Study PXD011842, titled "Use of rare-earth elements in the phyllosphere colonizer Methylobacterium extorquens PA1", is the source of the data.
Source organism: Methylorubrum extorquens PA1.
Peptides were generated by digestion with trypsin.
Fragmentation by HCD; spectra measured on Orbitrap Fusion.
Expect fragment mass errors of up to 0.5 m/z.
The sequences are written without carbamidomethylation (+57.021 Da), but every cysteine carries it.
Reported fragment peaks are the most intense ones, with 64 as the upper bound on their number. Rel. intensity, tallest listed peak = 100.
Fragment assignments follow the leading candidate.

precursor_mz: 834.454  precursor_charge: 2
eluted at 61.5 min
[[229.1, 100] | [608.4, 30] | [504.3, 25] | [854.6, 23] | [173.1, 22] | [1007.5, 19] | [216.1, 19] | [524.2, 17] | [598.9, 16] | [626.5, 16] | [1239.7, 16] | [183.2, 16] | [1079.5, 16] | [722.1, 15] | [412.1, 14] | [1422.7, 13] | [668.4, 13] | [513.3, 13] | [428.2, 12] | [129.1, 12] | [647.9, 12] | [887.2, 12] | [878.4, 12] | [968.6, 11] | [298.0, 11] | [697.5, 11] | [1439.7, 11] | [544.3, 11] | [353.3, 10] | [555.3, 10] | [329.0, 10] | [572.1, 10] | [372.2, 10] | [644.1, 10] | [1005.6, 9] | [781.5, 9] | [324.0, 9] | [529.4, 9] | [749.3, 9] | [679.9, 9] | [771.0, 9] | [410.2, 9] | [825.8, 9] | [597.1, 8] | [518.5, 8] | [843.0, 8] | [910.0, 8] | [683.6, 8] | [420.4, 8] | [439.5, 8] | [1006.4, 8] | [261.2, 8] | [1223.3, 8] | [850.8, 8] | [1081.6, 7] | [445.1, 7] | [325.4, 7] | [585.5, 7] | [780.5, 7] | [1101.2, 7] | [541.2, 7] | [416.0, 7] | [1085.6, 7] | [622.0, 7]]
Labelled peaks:
229.1	y2
428.2	y4
644.1	y6
854.6	y8
968.6	y9
1439.7	b14
410.2	y4-H2O
626.5	y6-H2O
1079.5	y10-NH3
183.2	b2-H2O
555.3	b6-NH3
683.6	b7-NH3
1007.5	b10-NH3
1422.7	b14-NH3
173.1	a2
445.1	a5
544.3	a6
825.8	prec-H2O^2+
Plausible peptides:
* SIGTNVQNPLSEKAPL - 90%
Elemental formula: C72H122N20O25
Calculated mass: 1666.8890 Da
Explained intensity: 39%
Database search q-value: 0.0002
Taxon: Methylorubrum extorquens
Measured neutral mass: 1666.893 Da
Order not fixed by the main ion series: S1-Q7, P9-L10, S11-E12, K13-A14, P15-L16